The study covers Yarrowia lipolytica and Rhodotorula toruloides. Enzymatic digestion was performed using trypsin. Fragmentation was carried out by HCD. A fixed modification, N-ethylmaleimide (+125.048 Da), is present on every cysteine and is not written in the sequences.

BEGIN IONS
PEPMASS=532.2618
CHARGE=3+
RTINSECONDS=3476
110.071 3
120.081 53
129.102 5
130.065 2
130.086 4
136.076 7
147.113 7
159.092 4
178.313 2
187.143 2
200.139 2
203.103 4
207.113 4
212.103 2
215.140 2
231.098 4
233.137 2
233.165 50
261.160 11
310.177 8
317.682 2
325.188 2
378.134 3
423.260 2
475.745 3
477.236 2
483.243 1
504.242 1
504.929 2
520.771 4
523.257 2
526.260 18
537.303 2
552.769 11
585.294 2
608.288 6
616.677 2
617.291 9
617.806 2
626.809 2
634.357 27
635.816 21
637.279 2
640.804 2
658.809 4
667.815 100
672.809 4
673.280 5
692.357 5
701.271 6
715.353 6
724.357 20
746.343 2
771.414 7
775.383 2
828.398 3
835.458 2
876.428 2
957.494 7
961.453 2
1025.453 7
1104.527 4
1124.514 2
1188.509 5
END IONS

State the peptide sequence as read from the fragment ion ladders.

Taking the precursor at m/z 532.2618 with its charge of 3+, we get a neutral mass of 1593.764 Da.

Start at 19.018 (water plus a proton) and follow the y series from the C-terminus:
y1 147.113: +128.095 = K
y2 310.177: +163.064 = Y
y3 423.260: +113.083 = L/I
y4 537.303: +114.043 = N
y5 634.357: +97.054 = P
y6 771.414: +137.057 = H
y7 957.494: +186.080 = W
y8 1104.527: +147.033 = M(+15.99)
Between the last y ion and the whole peptide (MH+): 490.24 = a gap of unknown composition

These singly charged ions give only part of the sequence: [490.24 Da]M(ox)WHPNLYK. L = Leu or Ile.

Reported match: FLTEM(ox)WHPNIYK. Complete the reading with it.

Gap 490.24 -> FLTE (490.243)
Whole peptide: calculated 1593.765 Da, measured 1593.764.

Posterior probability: 0.99
Interpreted peaks: 110.071: imm H; 120.081: imm F; 129.102: y1-H2O; 130.086: y1-NH3; 136.076: imm Y; 147.113: y1; 159.092: imm W; 187.143: internal LT-CO; 203.103: internal TE-CO; 212.103: internal PN; 215.140: internal LT; 231.098: internal TE; 233.165: a2; 261.160: b2; 310.177: y2; 317.682: y5++; 325.188: internal PNI; 378.134: internal TEM(ox); 423.260: y3; 483.243: y11+++; 520.771: y8-CH4SO++; 526.260: precursor-H2O+++; 537.303: y4; 552.769: y8++; 585.294: y9-CH4SO++; 608.288: y9-H2O++; 617.291: y9++; 634.357: y5; 635.816: y10-CH4SO++; 658.809: y10-H2O++; 667.815: y10++; 692.357: y11-CH4SO++; 715.353: y11-H2O++; 724.357: y11++; 771.414: y6; 957.494: y7; 1104.527: y8